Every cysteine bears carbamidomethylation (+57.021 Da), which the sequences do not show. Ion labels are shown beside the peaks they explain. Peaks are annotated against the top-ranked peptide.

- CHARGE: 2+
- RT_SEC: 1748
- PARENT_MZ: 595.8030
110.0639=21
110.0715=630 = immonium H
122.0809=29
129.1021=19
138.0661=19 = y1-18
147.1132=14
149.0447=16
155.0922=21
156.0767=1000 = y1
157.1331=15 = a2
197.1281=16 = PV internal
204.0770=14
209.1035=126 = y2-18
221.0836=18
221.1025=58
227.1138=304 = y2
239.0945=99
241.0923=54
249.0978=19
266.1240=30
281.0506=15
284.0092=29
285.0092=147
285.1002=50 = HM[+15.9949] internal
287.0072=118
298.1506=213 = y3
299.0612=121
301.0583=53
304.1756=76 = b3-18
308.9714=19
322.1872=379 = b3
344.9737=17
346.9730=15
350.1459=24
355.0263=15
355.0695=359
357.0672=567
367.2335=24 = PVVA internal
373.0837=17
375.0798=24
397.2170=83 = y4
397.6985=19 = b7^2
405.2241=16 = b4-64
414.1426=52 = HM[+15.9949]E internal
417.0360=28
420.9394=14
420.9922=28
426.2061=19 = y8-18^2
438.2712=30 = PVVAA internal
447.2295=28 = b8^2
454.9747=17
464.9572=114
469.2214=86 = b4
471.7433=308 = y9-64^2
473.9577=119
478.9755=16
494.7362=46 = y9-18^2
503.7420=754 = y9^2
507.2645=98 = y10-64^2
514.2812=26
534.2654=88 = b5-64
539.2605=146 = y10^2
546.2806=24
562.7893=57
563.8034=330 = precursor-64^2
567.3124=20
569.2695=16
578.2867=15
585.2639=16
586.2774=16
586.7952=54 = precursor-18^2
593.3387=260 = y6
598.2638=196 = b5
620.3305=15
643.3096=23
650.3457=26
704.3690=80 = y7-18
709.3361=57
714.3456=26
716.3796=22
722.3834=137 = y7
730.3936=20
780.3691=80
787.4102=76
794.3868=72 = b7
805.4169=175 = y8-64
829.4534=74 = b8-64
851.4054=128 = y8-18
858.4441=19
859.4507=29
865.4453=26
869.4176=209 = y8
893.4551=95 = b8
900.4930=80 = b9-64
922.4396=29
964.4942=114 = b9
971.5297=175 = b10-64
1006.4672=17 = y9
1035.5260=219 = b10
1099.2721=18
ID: LAHM[+15.9949]EPVVAAH (firm, 99%)
Modifications: oxidation on M4; Molecular formula: C52H83N15O15S; Share of listed intensity explained: 71%; Cleavages seen: 9 of 10; Source protein: Haloacid dehalogenase-like hydrolase domain-containing protein 3 (HDHD3, Q9BSH5); Residues: 179-189; Organism: Homo sapiens; Precursor neutral mass: 1189.591 Da

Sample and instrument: Sample organism: Homo sapiens. Precursors were fragmented using HCD.